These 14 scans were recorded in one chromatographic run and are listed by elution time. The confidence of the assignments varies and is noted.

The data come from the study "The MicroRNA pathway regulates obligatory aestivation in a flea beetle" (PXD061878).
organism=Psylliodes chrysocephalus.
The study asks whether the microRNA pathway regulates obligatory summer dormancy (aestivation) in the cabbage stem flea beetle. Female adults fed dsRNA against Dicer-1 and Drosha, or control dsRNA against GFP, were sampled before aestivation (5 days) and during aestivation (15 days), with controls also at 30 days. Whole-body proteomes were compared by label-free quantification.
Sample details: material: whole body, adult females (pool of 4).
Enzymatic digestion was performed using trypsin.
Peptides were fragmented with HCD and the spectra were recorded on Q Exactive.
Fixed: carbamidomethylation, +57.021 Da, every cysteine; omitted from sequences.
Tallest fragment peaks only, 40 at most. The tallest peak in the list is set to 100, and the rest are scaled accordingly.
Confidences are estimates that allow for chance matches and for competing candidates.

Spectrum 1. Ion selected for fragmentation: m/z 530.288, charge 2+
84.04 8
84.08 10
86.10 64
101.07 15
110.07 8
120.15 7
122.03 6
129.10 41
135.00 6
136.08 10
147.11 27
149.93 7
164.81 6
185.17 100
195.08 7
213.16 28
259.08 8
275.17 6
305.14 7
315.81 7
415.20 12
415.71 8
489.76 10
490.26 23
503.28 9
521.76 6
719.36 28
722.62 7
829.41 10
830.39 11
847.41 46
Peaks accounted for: 147.11 -> y1+ +K | 275.17 -> y2+ +Q | 503.28 -> y4+ +EV | 719.36 -> y6+ +SE | 847.41 -> y7+ +Q | 213.16 -> b2+ +VI | 129.10 -> y1-H2O+ | 829.41 -> y7-H2O+ | 830.39 -> y7-NH3+ | 415.20 -> y7-H2O++ | 185.17 -> a2+ | 84.04 -> Imm-E-H2O | 84.08 -> Imm-K-NH3 | 86.10 -> Imm-L/I | 101.07 -> Imm-Q
Candidate: VIQSEEVQK
Probability: 90%
Runners-up: n/a
Backbone bonds with an ion: 5 of 8 | Protein match: Acid phosphatase (PSYICH_LOCUS10481, A0A9P0D4T7) | Residues: 173-181

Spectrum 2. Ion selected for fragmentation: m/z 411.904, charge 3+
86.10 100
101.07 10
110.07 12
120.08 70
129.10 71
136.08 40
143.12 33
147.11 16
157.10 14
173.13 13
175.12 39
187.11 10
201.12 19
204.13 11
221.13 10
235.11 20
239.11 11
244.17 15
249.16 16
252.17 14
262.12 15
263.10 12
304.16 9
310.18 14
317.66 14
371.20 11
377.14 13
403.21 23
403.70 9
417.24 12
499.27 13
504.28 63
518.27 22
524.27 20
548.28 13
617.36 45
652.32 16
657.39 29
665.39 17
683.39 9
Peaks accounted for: 175.12 -> y1+ +R | 304.16 -> y2+ +E | 417.24 -> y3+ +L | 504.28 -> y4+ +S | 617.36 -> y5+ +I | 371.20 -> b3+ +KNQ | 518.27 -> b4+ +F | 173.13 -> internal IS-CO | 201.12 -> internal IS | 86.10 -> Imm-L/I | 101.07 -> Imm-Q | 120.08 -> Imm-F
Candidate: KNQFVISLER
Probability: 99%
Runners-up: n/a
Backbone bonds with an ion: 7 of 9 | Protein match: Regucalcin (PSYICH_LOCUS7004, A0A9P0CTA7) | Residues: 66-75

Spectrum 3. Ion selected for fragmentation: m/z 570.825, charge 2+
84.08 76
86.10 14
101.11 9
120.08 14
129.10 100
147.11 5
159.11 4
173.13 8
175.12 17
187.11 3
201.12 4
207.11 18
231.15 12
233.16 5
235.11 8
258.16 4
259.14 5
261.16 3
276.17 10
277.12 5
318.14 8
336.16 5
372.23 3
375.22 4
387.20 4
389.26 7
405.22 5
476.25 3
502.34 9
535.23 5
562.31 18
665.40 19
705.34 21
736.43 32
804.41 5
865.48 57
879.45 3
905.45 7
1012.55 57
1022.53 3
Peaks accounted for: 147.11 -> y1+ +K | 865.48 -> y7+ | 1012.55 -> y8+ +F | 276.17 -> b2+ +KF | 389.26 -> b3+ +L | 129.10 -> y1-H2O+ | 258.16 -> b2-H2O+ | 259.14 -> b2-NH3+ | 372.23 -> b3-NH3+ | 101.11 -> a1+ | 562.31 -> p-NH3++ | 84.08 -> Imm-K-NH3 | 86.10 -> Imm-L/I | 120.08 -> Imm-F
Candidate: KFLKAQYDK
Probability: 70%
Runners-up: n/a

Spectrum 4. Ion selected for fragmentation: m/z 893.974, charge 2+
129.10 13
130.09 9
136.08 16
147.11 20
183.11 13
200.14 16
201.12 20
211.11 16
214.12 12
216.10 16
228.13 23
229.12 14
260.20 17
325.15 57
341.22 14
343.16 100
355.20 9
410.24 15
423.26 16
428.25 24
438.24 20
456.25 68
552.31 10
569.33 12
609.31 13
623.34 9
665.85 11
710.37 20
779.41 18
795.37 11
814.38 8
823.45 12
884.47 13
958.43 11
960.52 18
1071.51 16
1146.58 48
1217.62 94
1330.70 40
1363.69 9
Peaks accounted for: none made
Candidate: unidentified

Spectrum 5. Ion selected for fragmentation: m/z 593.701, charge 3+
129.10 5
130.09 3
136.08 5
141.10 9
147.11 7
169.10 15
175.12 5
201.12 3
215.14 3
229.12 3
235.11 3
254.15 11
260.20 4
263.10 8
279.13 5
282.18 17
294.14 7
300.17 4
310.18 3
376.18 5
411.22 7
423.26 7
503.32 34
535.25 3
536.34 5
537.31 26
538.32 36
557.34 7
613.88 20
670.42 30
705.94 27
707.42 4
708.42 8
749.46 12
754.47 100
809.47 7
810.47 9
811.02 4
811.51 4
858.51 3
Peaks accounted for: 175.12 -> y1+ +R | 858.51 -> y8+ | 557.34 -> y10++ +VR | 613.88 -> y11++ +I | 670.42 -> y12++ +I | 705.94 -> y13++ +A | 754.47 -> y14++ +P | 503.32 -> y14+++ | 811.02 -> y15++ +I | 254.15 -> b3-H2O+ | 141.10 -> internal PA-CO | 169.10 -> internal PA | 201.12 -> internal IS | 215.14 -> internal TI | 282.18 -> internal IPA
Candidate: GTIPAIIVRPSVVISTR
Probability: 99%
Runners-up: n/a
Backbone bonds with an ion: 8 of 16 | Protein match: Fatty acyl-CoA reductase (PSYICH_LOCUS365, A0A9P0CFZ8) | Residues: 220-236

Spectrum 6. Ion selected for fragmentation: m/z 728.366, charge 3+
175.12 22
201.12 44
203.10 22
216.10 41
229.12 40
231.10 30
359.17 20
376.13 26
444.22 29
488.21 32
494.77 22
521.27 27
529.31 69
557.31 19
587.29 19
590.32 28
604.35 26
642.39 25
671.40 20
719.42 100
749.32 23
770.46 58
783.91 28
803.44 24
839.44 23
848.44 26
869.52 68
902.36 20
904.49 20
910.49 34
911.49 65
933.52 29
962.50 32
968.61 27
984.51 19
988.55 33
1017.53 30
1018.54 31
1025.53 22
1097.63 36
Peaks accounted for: 962.50 -> y8+ | 783.91 -> y13++ | 904.49 -> y15++ +IQ | 984.51 -> y16++ +C | 216.10 -> b2+ +TN | 376.13 -> b3+ +C | 839.44 -> y14-NH3++
Candidate: TNCIQSFIEKPQEFISNK
Probability: 60%
Runners-up: n/a
Likely also present: MVQEVVQLPGISR [z=2] - 175.12 -> y1+ | 359.17 -> b3+ | 488.21 -> b4+ | 529.31 -> y5+ | 587.29 -> b5+ | 642.39 -> y6+ | 770.46 -> y7+ | 869.52 -> y8+ | 1097.63 -> y10+

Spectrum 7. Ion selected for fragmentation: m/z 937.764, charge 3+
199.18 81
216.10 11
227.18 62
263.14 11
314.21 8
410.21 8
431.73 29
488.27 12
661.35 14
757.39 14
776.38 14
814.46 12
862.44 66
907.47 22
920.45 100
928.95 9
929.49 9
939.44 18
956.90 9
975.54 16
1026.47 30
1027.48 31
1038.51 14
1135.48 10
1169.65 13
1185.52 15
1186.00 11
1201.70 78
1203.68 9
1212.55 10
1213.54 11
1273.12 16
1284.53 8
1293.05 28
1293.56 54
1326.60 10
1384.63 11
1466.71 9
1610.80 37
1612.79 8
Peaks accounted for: none made
Candidate: none found

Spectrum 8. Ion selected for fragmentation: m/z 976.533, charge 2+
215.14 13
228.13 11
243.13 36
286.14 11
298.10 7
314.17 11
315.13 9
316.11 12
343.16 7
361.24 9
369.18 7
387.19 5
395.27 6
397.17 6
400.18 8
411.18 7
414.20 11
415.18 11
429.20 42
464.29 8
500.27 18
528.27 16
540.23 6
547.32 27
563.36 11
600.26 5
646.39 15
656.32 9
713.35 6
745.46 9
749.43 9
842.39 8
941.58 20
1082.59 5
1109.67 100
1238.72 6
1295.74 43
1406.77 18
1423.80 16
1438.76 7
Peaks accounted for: none made
Candidate: unknown

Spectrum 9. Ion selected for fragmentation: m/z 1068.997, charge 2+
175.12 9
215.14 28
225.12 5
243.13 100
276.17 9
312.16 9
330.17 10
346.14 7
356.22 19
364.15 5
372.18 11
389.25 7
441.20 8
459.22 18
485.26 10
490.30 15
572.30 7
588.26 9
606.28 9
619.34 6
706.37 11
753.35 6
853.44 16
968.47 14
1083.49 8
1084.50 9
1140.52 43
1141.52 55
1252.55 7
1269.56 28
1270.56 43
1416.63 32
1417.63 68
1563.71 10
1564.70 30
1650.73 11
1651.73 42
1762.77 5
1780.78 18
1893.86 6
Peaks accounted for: none made
Candidate: no peptide assigned
Seems to contain ions of: IEIESFFEGDDFSETLTR [z=2] - 175.12 -> y1+ | 243.13 -> b2+ | 276.17 -> y2+ | 356.22 -> b3+ | 389.25 -> y3+ | 485.26 -> b4+ | 490.30 -> y4+ | 619.34 -> y5+ | 706.37 -> y6+ | 853.44 -> y7+ | 968.47 -> y8+ | 1083.49 -> y9+ | 1140.52 -> y10+ | 1269.56 -> y11+ | 1416.63 -> y12+ | 1563.71 -> y13+ | 1650.73 -> y14+

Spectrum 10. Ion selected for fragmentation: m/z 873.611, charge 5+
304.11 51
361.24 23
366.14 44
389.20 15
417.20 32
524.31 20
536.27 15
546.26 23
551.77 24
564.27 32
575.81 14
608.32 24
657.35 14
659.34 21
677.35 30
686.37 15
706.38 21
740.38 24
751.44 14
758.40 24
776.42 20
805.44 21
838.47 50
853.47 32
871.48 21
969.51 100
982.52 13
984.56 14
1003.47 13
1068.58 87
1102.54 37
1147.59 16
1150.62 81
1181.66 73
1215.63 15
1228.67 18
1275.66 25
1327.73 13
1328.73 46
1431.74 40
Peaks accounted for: none made
Candidate: unassigned

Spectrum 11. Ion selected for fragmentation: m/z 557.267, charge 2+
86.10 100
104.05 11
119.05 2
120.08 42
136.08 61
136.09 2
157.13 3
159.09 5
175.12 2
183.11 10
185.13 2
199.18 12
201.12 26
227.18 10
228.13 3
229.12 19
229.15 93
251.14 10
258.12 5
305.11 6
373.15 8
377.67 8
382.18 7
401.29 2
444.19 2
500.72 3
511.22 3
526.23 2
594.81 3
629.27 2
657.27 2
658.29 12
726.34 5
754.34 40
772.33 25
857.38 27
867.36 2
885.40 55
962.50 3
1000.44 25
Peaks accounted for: none made
Candidate: no reliable match

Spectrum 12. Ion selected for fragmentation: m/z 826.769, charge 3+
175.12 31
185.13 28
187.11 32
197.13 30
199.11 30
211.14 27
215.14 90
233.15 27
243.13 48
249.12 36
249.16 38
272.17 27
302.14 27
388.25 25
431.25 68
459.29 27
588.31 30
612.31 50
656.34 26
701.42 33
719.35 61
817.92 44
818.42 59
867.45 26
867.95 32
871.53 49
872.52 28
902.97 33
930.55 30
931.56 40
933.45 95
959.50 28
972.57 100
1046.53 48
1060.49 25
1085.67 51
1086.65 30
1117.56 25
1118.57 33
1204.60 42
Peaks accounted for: 175.12 -> y1+ +R | 272.17 -> y2+ +P | 612.31 -> y5+ +PNE | 817.92 -> y14++ | 867.45 -> y15++ +V | 902.97 -> y16++ +A | 1118.57 -> y20++ | 243.13 -> b2+ +EI | 249.12 -> y4-H2O++ | 656.34 -> b6-H2O+ | 215.14 -> a2+ | 818.42 -> y14++ M+1 | 867.95 -> y15++ M+1
Candidate: EIGFNLAVLLTNLAEHMPNEPR
Probability: 90%
Runners-up: n/a
Backbone bonds with an ion: 7 of 21 | Protein match: Ryanodine receptor (PSYICH_LOCUS13587, A0A9P0D3I1) | Residues: 4271-4292

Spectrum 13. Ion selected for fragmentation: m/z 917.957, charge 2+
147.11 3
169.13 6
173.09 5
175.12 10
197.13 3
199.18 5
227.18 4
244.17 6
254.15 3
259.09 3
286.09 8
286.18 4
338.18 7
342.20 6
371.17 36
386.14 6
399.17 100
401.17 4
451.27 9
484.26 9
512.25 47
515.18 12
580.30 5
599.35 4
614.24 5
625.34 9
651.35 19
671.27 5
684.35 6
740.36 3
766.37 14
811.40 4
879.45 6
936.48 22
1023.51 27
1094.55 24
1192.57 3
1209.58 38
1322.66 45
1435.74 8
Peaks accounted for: none made
Candidate: no peptide assigned

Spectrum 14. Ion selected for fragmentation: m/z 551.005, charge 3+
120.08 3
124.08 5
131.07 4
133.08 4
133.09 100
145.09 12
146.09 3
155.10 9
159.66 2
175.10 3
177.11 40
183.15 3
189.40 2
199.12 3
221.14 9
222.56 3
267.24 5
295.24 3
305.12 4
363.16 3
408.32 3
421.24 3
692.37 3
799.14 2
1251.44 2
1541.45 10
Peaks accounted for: none made
Candidate: unknown